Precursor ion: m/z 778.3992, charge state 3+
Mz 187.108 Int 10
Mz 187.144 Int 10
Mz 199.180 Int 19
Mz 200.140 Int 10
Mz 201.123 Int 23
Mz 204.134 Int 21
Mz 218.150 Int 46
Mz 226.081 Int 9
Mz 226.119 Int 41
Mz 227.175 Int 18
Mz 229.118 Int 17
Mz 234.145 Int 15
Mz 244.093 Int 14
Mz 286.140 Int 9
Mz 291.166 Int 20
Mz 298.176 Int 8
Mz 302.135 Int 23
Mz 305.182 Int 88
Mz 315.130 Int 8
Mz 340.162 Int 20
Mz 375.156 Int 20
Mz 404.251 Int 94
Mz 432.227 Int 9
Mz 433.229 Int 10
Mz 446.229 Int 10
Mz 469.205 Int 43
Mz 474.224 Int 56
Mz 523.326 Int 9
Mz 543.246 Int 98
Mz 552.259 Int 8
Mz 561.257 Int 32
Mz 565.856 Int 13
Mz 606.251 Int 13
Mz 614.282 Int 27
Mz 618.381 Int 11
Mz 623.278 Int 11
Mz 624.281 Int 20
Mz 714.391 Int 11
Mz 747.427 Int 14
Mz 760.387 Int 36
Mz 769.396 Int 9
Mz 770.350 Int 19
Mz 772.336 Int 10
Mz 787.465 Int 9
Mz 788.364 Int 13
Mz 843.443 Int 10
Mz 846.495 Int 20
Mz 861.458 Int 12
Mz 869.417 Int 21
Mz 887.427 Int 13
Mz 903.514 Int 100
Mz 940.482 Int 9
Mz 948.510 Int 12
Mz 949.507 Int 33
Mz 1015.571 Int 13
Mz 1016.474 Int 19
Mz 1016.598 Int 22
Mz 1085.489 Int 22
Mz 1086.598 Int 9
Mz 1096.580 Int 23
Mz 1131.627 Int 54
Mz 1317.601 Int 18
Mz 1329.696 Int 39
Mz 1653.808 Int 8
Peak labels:
y9 903.514
y4 404.251
y11 1131.627
internal SVD 302.135
y10 1016.598
b12-H2O 1085.489
b10-H2O 869.417
y2 204.134
y8 846.495
y3 291.166
b9-H2O 770.350
b11 1016.474
b14 1317.601
y7 747.427
b10 887.427
b9 788.364
y6 618.381
y2-NH3 187.108
internal DIG 286.140
b3 298.176
Match: TPVGACATSVESVDIGVETILSGK
Assignment confidence: very strong, 98%
Molecular formula: C99H169N25O37S | Calculated monoisotopic mass: 2332.1832 Da | Precursor error: -3.2 ppm | Matched intensity: 36% | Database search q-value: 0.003 | Protein's organism: Saccharomyces cerevisiae | Neutral mass: 2332.176 Da | Stretches of unproven order: T1-V3, G4-S9, S12-V13, T19-I20, G23-K24

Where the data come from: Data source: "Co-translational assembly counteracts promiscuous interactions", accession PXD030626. The sample originates from Saccharomyces cerevisiae. The sample: material: affinity pull-down eluate. Protease: trypsin. Instrument of acquisition: Orbitrap Fusion Lumos. These are deconvoluted peaks, so an ion of higher charge, the precursor included, can appear at its 1+ m/z.